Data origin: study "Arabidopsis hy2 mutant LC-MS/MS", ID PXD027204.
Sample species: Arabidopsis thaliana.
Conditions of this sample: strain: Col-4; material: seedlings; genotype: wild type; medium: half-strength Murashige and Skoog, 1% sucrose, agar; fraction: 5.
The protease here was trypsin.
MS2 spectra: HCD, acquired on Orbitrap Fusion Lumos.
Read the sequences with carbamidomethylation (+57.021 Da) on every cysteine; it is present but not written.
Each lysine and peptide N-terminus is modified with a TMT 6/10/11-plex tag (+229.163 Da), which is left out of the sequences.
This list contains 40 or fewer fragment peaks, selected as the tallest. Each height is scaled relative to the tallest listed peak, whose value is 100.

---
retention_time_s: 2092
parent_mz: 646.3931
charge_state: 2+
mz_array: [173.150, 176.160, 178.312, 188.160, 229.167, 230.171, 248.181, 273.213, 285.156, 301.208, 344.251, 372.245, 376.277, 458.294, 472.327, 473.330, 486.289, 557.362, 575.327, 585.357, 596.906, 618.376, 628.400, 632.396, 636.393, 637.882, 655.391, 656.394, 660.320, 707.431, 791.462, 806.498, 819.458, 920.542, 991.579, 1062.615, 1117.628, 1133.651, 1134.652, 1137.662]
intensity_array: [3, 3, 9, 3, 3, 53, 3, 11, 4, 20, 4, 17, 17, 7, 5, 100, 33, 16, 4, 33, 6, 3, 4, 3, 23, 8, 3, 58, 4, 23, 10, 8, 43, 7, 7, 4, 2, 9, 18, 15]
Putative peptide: AANVAYPK, very high
Chemical formula: C54[13C]8H100N12[15N]2O15
Calculated monoisotopic mass: 1290.7702 Da
Error: +1.1 ppm
Explained intensity: 84%
Backbone bonds with an ion: 7 of 7
Order taken from the database: none
What each peak is: 376.28: y1, 473.33: y2, 636.39: y3, 707.43: y4, 806.50: y5, 920.54: y6, 991.58: y7, 301.21: b1, 372.25: b2, 486.29: b3, 585.36: b4, 656.39: b5, 819.46: b6, 273.21: a1, 344.25: a2, 458.29: a3, 557.36: a4, 628.40: a5, 791.46: a6, 637.88: precursor-NH3²⁺, 285.16: int ANV, 230.17: whole tag